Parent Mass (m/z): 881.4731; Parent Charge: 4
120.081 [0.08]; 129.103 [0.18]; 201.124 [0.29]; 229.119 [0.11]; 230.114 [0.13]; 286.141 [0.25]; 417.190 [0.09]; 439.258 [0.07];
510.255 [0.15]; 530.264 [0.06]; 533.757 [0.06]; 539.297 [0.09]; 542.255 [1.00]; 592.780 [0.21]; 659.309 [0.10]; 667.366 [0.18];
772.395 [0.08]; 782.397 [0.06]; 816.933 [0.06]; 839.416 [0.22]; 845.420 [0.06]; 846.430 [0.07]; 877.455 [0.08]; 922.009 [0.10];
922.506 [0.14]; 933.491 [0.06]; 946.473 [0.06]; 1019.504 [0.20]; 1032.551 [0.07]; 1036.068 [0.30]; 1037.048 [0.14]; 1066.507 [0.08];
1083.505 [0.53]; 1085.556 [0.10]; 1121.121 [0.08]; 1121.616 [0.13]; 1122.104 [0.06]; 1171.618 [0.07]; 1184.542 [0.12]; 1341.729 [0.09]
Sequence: DIGMLELAEKAGIKYPLIDVAVTPM[+15.9949]GNGAGHAVR
Certainty: 0.90
Molecular formula: C155H256N42O47S2 | Theoretical neutral mass: 3521.8374 Da | Error: +7.3 ppm | Matched intensity: 37% | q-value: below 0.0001 | Organism: Methanococcus maripaludis | Neutral mass: 3521.863 Da
Peak identities: 539.297: y5 | 667.366: y7 | 229.119: b2 | 286.141: b3 | 530.264: b5 | 659.309: b6 | 772.395: b7 | 1171.618: b11 | 1341.729: b13 | 816.933: b15 2+ | 922.009: b17 2+ | 1036.068: b19 2+ | 1121.121: b21 2+ | 201.124: a2 | 439.258: int PLID | 922.506: b17 2+ iso1 | 1121.616: b21 2+ iso1

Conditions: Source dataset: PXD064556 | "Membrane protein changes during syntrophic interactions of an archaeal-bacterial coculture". Species listed for the study: Nitratidesulfovibrio vulgaris str. Hildenborough and Methanococcus maripaludis S2. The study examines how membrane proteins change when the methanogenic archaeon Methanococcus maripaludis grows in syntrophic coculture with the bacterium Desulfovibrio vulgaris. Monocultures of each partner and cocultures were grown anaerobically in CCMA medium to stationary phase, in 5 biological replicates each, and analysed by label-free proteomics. Experimental condition: treatment: monoculture; material: whole cells; medium: CCMA medium, anaerobic, 37 °C; time: stationary phase. Cleavage enzyme: trypsin. Spectra from Orbitrap Exploris 480, fragmentation method HCD.